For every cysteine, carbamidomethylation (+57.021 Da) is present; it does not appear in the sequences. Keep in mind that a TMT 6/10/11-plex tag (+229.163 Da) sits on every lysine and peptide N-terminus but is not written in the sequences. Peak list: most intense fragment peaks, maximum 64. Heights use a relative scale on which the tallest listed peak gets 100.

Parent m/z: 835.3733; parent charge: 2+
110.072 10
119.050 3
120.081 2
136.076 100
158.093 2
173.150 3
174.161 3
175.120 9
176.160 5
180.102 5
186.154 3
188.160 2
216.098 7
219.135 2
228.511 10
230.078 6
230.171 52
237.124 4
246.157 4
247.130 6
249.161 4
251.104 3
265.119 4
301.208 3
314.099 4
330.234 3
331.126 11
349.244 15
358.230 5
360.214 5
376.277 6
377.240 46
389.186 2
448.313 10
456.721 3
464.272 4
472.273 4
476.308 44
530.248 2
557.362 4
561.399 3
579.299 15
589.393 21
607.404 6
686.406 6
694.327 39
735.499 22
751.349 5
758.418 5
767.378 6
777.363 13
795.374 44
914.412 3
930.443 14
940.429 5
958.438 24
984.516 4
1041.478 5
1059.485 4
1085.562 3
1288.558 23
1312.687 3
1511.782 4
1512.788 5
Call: FSDDTYTNDYIS
Est. probability: 99%
Elemental formula: C71[13C]4H105N14[15N]O28 | Calculated mass: 1668.7358 Da | Matched intensity: 63% | Bonds covered: 9 of 11 | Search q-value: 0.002 | From protein: GTP-binding protein YPT1 (YPT1, P01123) | Protein's organism: Saccharomyces cerevisiae | Observed mass: 1668.732 Da | Residues the ladder does not order: N8-D9, I11-S12
Ions assigned: 120.081 (Imm-F), 136.076 (Imm-Y), 216.098 (int(TN)), 219.135 (y2), 230.078 (int(ND)), 230.171 (whole tag), 237.124 (int(TY-CO)), 265.119 (int(TY)), 331.126 (int(TND)), 349.244 (a1), 377.240 (b1), 464.272 (b2), 579.299 (b3), 694.327 (b4), 767.378 (a5), 777.363 (b5-H2O), 795.374 (b5), 930.443 (a6), 940.429 (b6-H2O), 958.438 (b6), 1041.478 (b7-H2O), 1059.485 (b7), 1288.558 (b9)

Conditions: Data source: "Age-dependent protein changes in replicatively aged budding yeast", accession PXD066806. Sample source (organism): Saccharomyces cerevisiae. Conditions of this sample: strain: BY4743 (diploid); material: isolated nuclei. The proteins underwent trypsin digestion. Measured on Q Exactive.